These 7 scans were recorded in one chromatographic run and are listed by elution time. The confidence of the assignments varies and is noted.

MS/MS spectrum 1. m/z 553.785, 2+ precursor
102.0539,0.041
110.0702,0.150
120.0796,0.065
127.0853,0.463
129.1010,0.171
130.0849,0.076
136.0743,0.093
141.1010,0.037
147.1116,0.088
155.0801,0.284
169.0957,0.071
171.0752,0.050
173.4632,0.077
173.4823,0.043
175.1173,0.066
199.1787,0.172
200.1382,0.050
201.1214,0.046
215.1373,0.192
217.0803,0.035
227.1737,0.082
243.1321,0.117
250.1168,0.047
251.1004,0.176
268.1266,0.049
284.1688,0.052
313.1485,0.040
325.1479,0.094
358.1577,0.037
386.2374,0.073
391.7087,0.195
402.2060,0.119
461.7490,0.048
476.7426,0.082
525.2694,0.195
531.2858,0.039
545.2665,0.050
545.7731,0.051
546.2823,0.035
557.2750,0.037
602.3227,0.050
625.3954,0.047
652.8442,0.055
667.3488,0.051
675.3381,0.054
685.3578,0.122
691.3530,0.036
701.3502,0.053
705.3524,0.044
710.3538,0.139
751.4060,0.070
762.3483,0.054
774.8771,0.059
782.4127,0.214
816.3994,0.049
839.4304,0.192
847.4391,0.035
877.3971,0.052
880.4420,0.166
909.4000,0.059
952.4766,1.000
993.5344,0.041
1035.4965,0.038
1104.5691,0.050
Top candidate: GPP(+15.99)GPP(+15.99)GIP(+15.99)GGR - moderate, 75%
Identified fragments:
mz,ion
127.0853,a2
155.0801,b2
171.0752,P(+15.99)G internal
175.1173,y1
250.1168,b3-H2O
268.1266,b3
325.1479,b4
391.7087,y8^2
402.2060,y4
476.7426,y10^2
525.2694,y11^2
545.2665,prec-NH3^2
545.7731,prec-NH3^2 13C
685.3578,y7
705.3524,b8
782.4127,y8
839.4304,y9
952.4766,y10

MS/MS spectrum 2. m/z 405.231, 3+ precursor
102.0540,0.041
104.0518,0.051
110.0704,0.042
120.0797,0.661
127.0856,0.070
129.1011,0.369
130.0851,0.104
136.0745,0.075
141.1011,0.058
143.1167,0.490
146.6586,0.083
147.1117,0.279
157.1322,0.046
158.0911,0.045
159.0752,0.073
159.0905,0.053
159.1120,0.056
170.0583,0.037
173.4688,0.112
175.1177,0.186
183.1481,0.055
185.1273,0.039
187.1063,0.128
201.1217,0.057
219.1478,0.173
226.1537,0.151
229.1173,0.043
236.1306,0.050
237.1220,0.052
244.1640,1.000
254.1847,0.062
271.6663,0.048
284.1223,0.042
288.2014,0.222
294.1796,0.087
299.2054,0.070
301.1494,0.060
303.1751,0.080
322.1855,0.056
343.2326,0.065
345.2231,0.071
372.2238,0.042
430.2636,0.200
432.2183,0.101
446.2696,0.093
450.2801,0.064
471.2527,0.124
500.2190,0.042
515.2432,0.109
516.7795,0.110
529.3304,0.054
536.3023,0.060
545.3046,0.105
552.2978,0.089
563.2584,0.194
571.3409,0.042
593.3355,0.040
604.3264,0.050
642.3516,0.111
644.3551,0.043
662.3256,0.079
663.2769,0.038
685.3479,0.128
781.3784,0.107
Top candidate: (+57.02)-LKGDVDVSVPK - moderate, 65%
Identified fragments:
mz,ion
129.1011,y1-H2O
130.0851,y1-NH3
141.1011,b2-H2O^2
143.1167,a1
147.1117,y1
226.1537,y2-H2O
236.1306,b4^2
244.1640,y2
299.2054,b2
301.1494,KGD internal
343.2326,y3
430.2636,y4
471.2527,b4
529.3304,y5
644.3551,y6
685.3479,b6

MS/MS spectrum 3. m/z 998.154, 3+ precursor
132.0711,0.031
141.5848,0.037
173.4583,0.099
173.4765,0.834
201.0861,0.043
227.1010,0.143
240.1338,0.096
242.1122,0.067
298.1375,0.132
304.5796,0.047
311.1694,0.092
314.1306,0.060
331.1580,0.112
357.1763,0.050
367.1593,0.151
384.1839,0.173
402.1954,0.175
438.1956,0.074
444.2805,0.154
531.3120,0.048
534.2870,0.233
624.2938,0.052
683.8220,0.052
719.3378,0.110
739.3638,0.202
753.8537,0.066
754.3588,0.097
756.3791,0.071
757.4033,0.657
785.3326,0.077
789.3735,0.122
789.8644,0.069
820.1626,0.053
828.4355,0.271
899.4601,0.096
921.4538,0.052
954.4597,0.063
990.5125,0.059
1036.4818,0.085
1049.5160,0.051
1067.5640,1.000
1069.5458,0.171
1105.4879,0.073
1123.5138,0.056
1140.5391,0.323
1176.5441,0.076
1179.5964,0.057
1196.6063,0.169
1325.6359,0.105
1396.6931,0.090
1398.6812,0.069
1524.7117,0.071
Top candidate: TSAAAPKEPTDAPEASAAEEPAAAPESPVTK selected as M+1 - very high, 99%
PTMs: none
Identified fragments:
mz,ion
201.0861,EA internal
227.1010,EP internal
240.1338,AAP internal
242.1122,b3-H2O
298.1375,APE internal
311.1694,AAAP internal
314.1306,PTD internal
331.1580,b4
384.1839,b5-H2O
402.1954,b5
444.2805,y4
531.3120,y5
534.2870,y11^2
683.8220,b14^2
719.3378,b15^2
739.3638,b8-NH3
753.8537,b16-H2O^2
754.3588,b16-NH3^2
756.3791,b8
757.4033,y7
789.3735,b17-H2O^2
789.8644,b17-NH3^2
828.4355,y8
899.4601,y9
1067.5640,y11
1123.5138,b12-NH3
1140.5391,b12
1179.5964,y12-NH3
1196.6063,y12
1325.6359,y13
1396.6931,y14
1524.7117,b16

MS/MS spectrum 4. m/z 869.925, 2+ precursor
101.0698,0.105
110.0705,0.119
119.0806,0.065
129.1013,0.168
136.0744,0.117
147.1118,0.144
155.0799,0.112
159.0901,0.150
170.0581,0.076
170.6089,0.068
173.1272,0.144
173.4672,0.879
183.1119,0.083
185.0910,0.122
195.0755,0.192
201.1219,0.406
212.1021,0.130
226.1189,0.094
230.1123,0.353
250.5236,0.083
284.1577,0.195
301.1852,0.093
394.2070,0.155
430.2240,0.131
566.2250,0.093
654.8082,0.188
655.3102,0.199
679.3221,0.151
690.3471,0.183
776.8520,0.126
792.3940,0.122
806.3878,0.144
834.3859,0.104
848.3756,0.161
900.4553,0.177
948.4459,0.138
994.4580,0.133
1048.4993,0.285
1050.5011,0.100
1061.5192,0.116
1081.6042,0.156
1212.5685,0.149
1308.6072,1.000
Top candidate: VTTQPYGSVDSAAWQK selected as M+1 - high, 85%
PTMs: none
Identified fragments:
mz,ion
101.0698,imm(Q)
129.1013,y1-H2O
136.0744,imm(Y)
147.1118,y1
159.0901,imm(W)
173.1272,a2
183.1119,b2-H2O
201.1219,b2
212.1021,SAA-H2O internal
230.1123,SAA internal
284.1577,b3-H2O
430.2240,b4
654.8082,y12^2
655.3102,y12^2 13C
690.3471,b6
834.3859,b8
1048.4993,b10
1308.6072,y12

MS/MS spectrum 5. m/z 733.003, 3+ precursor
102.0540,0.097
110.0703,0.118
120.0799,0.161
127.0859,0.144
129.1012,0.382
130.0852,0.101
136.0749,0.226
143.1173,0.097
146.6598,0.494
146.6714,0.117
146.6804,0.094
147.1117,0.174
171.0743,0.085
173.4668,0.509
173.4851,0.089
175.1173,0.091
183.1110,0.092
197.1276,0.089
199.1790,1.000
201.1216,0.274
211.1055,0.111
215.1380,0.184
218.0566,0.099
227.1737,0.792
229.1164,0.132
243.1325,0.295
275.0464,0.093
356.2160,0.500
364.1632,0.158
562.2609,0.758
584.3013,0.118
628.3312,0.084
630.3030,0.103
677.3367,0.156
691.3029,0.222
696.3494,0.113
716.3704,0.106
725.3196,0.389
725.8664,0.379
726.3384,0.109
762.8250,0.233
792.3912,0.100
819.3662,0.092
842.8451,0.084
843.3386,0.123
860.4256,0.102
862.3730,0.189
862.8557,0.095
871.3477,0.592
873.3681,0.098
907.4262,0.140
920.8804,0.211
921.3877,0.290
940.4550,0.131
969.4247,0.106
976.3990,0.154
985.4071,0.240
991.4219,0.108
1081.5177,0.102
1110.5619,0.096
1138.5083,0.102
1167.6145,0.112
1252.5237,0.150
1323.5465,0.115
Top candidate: ILEVGC(+57.02)GSGANFEHYPTGC(+57.02)K selected as M+1 - very high, 99%
PTMs: carbamidomethylation on C6 and carbamidomethylation on C19
Identified fragments:
mz,ion
102.0540,imm(E)
110.0703,imm(H)
120.0799,imm(F)
129.1012,y1-H2O
130.0852,y1-NH3
136.0749,imm(Y)
147.1117,y1
199.1790,a2
201.1216,EV-CO internal
211.1055,EV-H2O internal
215.1380,LE-CO internal
218.0566,GC(+57.02) internal
227.1737,b2
229.1164,EV internal
243.1325,LE internal
356.2160,b3
364.1632,y3
562.2609,y5
725.3196,y6
762.8250,y14^2
842.8451,y15^2
862.3730,y7
871.3477,y16^2
920.8804,y17^2
921.3877,y17^2 13C
976.3990,y18-H2O^2
985.4071,y18^2
991.4219,y8
1138.5083,y9
1252.5237,y10
1323.5465,y11

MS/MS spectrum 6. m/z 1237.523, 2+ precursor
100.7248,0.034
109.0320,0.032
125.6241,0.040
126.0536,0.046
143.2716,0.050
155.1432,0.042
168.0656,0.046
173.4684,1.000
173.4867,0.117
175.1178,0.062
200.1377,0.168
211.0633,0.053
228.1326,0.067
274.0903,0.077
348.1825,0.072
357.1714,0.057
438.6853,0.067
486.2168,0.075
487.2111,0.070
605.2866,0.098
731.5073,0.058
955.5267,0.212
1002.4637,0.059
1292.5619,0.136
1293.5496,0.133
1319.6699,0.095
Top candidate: NIEEFGSSDSDPANEEFQESNK selected as M+1 - high, 90%
PTMs: none
Identified fragments:
mz,ion
200.1377,a2
228.1326,b2
348.1825,y3
357.1714,b3
486.2168,b4
605.2866,y5
1292.5619,y11

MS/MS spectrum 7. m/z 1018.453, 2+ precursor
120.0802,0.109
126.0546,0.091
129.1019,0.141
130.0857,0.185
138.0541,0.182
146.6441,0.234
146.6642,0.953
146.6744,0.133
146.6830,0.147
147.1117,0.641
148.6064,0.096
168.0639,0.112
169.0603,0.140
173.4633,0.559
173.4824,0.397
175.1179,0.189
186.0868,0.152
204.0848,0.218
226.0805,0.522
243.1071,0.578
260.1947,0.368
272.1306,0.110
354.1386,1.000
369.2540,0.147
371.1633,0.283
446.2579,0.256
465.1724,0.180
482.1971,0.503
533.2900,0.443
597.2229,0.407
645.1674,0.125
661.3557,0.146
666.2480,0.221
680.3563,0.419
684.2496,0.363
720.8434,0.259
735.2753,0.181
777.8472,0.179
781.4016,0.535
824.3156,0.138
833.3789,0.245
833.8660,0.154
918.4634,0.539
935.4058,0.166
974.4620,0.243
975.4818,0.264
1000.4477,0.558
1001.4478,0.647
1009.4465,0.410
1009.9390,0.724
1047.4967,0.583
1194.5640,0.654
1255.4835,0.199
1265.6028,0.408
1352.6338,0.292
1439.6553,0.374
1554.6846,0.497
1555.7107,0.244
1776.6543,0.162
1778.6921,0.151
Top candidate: ANGQQ(-17.03)DSSAFEHTFSGEIK - moderate, 65% / ANGQ(-17.03)QDSSAFEHTFSGEIK - very low, 5%
Identified fragments (best match):
mz,ion
120.0802,imm(F)
129.1019,y1-H2O
130.0857,y1-NH3
147.1117,y1
169.0603,b2-NH3
186.0868,b2
226.0805,b3-NH3
243.1071,b3
260.1947,y2
354.1386,b4-NH3
371.1633,b4
446.2579,y4
465.1724,b5-NH3
482.1971,b5
533.2900,y5
597.2229,b6
666.2480,b7-H2O
680.3563,y6
684.2496,b7
777.8472,y14^2
781.4016,y7
824.3156,b9-H2O
833.3789,y15^2
918.4634,y8
1009.4465,prec-H2O^2
1009.9390,prec-NH3^2
1047.4967,y9
1194.5640,y10
1255.4835,b12
1265.6028,y11
1352.6338,y12
1439.6553,y13
1554.6846,y14

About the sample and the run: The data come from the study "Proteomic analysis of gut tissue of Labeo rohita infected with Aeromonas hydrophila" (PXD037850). The sample was sourced from Labeo rohita. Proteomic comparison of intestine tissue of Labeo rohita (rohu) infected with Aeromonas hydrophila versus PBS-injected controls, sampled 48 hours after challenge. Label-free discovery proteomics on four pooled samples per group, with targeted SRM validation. Experimental condition: material: intestine tissue; treatment: vehicle (PBS injection); time: 48 hours post infection. Proteolytic enzyme: trypsin. The instrument in this experiment was Orbitrap Fusion; ions were fragmented by HCD.